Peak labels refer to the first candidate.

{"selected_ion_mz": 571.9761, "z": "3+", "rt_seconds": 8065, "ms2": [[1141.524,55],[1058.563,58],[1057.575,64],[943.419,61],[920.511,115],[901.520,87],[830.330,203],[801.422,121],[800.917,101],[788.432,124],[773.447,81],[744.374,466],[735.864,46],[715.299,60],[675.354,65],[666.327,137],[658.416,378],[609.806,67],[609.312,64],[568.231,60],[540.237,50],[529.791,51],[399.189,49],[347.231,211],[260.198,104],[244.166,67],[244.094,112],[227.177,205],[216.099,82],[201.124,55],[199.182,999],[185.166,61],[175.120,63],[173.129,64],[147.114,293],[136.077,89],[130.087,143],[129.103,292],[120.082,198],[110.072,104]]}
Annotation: {"110.072": "imm H", "120.082": "imm F", "129.103": "y1-H2O", "130.087": "y1-NH3", "147.114": "y1", "173.129": "internal-IS-CO", "199.182": "a2", "201.124": "internal-IS", "227.177": "b2", "260.198": "y2", "347.231": "y3", "609.312": "y10²⁺", "658.416": "y6", "666.327": "y11²⁺", "735.864": "y13-NH3²⁺", "744.374": "y13²⁺", "773.447": "y7", "800.917": "y14²⁺", "801.422": "y14²⁺ 13C", "920.511": "y8", "1057.575": "y9"}
Best candidate: IIGVNC(+57.02)HFDPTISLK (prob. 99%)
Elemental formula: C77H124N20O22S; Explained intensity: 74%; Backbone bonds with an ion: 11 of 14; Protein: Betaine--homocysteine S-methyltransferase 1 (BHMT, Q93088); Protein positions: 212-226; Protein's organism: Homo sapiens; Neutral mass: 1712.906 Da; Residues the ladder does not order: G3-V4, P10-I12

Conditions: Species sampled: Homo sapiens. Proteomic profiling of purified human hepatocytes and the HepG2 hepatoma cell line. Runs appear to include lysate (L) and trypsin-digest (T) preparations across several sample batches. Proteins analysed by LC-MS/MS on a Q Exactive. Experimental condition: method: Q Exactive, LC-MS/MS. Precursor fragmentation: HCD.